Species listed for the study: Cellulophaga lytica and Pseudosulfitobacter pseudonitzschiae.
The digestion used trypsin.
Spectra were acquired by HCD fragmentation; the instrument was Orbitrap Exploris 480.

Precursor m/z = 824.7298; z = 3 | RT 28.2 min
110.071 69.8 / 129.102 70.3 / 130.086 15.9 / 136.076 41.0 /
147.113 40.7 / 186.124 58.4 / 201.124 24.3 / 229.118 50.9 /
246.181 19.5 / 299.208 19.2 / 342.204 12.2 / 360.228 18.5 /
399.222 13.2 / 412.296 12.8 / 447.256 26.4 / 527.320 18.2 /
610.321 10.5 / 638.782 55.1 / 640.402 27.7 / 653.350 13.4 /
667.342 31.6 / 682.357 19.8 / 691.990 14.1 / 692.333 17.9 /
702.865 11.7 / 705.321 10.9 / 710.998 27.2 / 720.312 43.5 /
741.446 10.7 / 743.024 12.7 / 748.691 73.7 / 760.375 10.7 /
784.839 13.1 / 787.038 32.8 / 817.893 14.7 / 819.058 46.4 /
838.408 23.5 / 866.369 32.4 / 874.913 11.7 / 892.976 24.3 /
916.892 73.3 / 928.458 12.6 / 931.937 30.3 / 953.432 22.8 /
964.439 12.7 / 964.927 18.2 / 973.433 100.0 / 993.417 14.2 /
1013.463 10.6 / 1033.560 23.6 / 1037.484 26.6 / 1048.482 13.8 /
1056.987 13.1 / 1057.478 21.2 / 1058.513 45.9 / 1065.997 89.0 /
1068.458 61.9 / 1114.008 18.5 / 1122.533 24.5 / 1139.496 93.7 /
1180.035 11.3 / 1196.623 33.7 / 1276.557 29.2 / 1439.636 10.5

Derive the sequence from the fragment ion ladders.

Given a precursor m/z of 824.7298 and a charge of 3+, the neutral mass equals 2471.168 Da.

y-ion series, C-terminus onward, starting at 19.018 (water plus a proton):
y1 147.113: +128.095 = K
y2 246.181: +99.068 = V
y3 360.228: +114.047 = N
y4 447.256: +87.028 = S
y5 610.321: +163.065 = Y
y7 838.408: +228.087 = a mass that would fit M + P, or N + N
y8 953.432: +115.024 = D
y9 1068.458: +115.026 = D
y10 1139.496: +71.038 = A
y11 1276.557: +137.061 = H
y12 1439.636: +163.079 = Y
Final y -> MH+: 1032.54 = residues not identified by this step

Starting from a proton (1.007), the b series reads from the N-terminus:
b2 229.118: +228.111 = a mass that would fit D + L/I, or E + V, or M + P
b3 342.204: +113.086 = L/I
b4 399.222: +57.018 = G
b5 527.320: +128.098 = K
b6 640.402: +113.082 = L/I
b7 741.446: +101.044 = T
b9 1033.560: +292.114 = a mass that would fit E + Y
b10 1196.623: +163.063 = Y

Putting the steps together: <228.111>LGKLT<292.114>YHADD<228.087>YSNVK. This is not a full sequence. I and L are not distinguished.

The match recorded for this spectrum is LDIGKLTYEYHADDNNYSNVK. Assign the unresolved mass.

The gap of 228.111 is LD, calculated 228.111.
The gap of 292.114 is YE, calculated 292.106.
The gap of 228.087 is NN, calculated 228.086.
The whole peptide comes to 2471.160 Da, against 2471.168 measured.

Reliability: confident, 99%
Interpreted peaks: 147.113: y1, 246.181: y2, 360.228: y3, 447.256: y4, 610.321: y5, 838.408: y7, 953.432: y8, 1068.458: y9, 1139.496: y10, 1276.557: y11, 638.782: y11²⁺, 1439.636: y12, 720.312: y12²⁺, 784.839: y13²⁺, 866.369: y14²⁺, 916.892: y15²⁺, 973.433: y16²⁺, 1037.484: y17²⁺, 1065.997: y18²⁺, 710.998: y18³⁺, 1122.533: y19²⁺, 748.691: y19³⁺, 1180.035: y20²⁺, 787.038: y20³⁺, 229.118: b2, 342.204: b3, 399.222: b4, 527.320: b5, 640.402: b6, 741.446: b7, 1033.560: b9, 1196.623: b10, 667.342: b11²⁺, 702.865: b12²⁺, 760.375: b13²⁺, 817.893: b14²⁺, 874.913: b15²⁺, 931.937: b16²⁺, 1013.463: b17²⁺, 1056.987: b18²⁺, 1114.008: b19²⁺, 129.102: y1-H2O, 130.086: y1-NH3, 964.439: y16-H2O²⁺, 964.927: y16-NH3²⁺, 1057.478: y18-NH3²⁺, 1048.482: b18-NH3²⁺, 201.124: a2, 819.058: precursor-NH3³⁺, 186.124: int. GK, 299.208: int. IGK, 412.296: int. IGKL, 110.071: H immonium, 136.076: Y immonium